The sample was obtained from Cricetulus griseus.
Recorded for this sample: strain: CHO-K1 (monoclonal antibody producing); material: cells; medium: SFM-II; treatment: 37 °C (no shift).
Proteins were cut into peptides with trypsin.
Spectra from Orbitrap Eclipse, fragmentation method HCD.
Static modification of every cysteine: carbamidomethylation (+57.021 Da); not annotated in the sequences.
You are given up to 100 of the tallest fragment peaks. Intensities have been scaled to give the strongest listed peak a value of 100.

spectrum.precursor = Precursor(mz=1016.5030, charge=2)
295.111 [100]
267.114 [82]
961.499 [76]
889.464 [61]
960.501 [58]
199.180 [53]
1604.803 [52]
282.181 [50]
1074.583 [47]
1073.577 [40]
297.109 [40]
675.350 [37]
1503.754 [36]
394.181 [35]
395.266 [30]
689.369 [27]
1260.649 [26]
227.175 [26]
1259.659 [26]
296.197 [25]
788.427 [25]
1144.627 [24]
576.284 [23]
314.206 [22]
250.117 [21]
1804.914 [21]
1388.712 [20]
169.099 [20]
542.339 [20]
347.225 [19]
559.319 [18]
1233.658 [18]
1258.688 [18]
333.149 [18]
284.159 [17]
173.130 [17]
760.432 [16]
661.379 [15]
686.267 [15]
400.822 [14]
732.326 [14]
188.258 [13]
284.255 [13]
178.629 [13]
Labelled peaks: [(267.114, "a2"), (282.181, "int(PAL)"), (295.111, "b2"), (297.109, "y2"), (394.181, "b3"), (395.266, "int(PALI)"), (675.350, "b6"), (686.267, "y6"), (788.427, "b7"), (1233.658, "b11")]
Suggested sequence: MYVPALIFGQLLTSSNYD
Confidence: strong
Alternative assignments: none
Bond coverage: 7 of 17
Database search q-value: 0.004
Protein match: DNA topoisomerase 2-alpha (TOP2A, P41515)
Taxon: Cricetulus griseus
Observed mass: 2030.991 Da
Termini: one end was not made by the enzyme